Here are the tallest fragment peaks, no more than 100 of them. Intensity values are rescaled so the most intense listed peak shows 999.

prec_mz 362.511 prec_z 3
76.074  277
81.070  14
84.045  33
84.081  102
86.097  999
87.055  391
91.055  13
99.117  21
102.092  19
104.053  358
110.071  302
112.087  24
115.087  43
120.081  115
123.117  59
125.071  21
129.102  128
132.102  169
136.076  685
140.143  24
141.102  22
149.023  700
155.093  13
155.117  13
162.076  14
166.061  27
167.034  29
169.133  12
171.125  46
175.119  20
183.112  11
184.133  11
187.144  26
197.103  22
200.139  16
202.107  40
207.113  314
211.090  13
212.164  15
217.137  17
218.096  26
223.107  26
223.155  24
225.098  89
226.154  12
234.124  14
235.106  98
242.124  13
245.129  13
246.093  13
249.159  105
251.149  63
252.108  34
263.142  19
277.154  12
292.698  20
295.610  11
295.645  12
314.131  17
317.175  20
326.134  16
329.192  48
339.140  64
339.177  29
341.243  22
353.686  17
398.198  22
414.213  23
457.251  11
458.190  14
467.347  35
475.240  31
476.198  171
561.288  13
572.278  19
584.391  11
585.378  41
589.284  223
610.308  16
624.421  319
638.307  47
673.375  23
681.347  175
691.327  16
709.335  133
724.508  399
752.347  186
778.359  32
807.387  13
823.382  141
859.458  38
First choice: AYLHSHNMI, probability 0.98
Mods: none | Share of listed intensity explained: 51% | Cleavages seen: 5 of 8 | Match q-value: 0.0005 | Protein: Serine/threonine-protein kinase TAO2 (TAOK2, Q9UL54) | Protein positions: 140-148 | Species: Homo sapiens | Measured neutral mass: 1084.511 Da
Fragment ions: 86.10 = Imm-L/I, 136.08 = Imm-Y, 87.06 = Imm-N, 104.05 = Imm-M, 207.11 = a2+, 110.07 = Imm-H, 681.35 = a6+, 476.20 = int HSHN, 132.10 = y1+, 823.38 = b7+, 709.34 = b6+, 235.11 = b2+, 339.14 = int SHN, 475.24 = int LHSH, 414.21 = int YLH, 263.14 = y2+, 572.28 = b5+, 691.33 = b6-H2O+, 234.12 = b4-H2O++, 245.13 = y2-H2O+

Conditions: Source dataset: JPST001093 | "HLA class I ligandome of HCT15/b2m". Species: Homo sapiens. A protease was not used on the sample before the peptides were measured. Instrument of acquisition: Q Exactive.